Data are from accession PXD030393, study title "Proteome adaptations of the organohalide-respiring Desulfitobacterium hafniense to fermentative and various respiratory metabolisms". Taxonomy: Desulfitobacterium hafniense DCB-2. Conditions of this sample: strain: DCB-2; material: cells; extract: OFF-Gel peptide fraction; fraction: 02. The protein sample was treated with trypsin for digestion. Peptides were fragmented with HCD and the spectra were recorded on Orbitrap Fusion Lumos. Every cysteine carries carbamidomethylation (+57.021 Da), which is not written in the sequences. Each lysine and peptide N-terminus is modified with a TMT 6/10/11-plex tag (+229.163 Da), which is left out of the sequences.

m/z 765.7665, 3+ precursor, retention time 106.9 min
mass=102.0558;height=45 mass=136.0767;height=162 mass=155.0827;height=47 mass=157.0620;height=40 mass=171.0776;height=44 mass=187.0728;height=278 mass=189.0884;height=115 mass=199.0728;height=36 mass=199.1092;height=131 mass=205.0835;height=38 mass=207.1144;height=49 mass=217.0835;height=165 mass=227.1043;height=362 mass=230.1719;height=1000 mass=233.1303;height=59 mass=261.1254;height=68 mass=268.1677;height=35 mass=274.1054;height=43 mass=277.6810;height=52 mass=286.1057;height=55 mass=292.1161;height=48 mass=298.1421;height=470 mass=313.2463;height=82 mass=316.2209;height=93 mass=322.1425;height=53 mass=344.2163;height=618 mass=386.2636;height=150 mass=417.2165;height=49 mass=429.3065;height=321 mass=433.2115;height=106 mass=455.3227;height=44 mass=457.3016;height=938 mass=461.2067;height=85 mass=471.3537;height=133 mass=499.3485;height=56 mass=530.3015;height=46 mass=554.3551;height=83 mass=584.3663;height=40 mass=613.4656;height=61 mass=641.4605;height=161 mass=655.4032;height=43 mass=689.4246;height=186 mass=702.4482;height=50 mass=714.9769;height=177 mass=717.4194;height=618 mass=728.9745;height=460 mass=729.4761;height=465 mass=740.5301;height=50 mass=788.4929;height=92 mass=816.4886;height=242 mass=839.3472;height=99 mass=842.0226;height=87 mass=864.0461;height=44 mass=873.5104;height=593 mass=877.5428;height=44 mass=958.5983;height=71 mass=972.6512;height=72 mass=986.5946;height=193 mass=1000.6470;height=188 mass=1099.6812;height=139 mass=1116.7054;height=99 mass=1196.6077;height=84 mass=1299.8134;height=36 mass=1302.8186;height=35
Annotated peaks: y2 +EG (205.0835), y3 +S (292.1161), y8 (839.3472), y9 +K (1196.6077), b1 +N (344.2163), b2 +L (457.3016), b3 +P (554.3551), b4 +Y (717.4194), b5 +V (816.4886), b6 +G (873.5104), b7 +I (986.5946), b8 +L (1099.6812), b9++ +K (728.9745), b11++ +PE (842.0226), b12++ +A (877.5428), y2-H2O (187.0728), y3-H2O (274.1054), a1 (316.2209), a2 (429.3065), a4 (689.4246), a5 (788.4929), a7 (958.5983), int(SE-CO) (189.0884), int(SE-H2O) (199.0728), int(PE-CO) (199.1092), int(SE) (217.0835), int(PE) (227.1043), int(PY-CO) (233.1303), int(PY) (261.1254), int(PEA) (298.1421), int(AYS) (322.1425), int(PYVG) (417.2165), int(KP) (455.3227), int(PEAY) (461.2067), int(LK) (471.3537), int(PYVGI) (530.3015), int(KPE) (584.3663), int(GILK) (641.4605), int(KPEA) (655.4032), Imm-E (102.0558), Imm-Y (136.0767), whole tag (230.1719), b9++ isotope (729.4761)
First choice: NLPYVGILKPEAYSSEG, 99%
Modifications: only the fixed ones | Formula: C100[13C]8H169N21[15N]2O31 | Theoretical neutral mass: 2294.2564 Da | Precursor error: +9.3 ppm | Share of listed intensity explained: 86% | Backbone bonds with an ion: 13 of 16 | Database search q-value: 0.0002 | Measured neutral mass: 2294.278 Da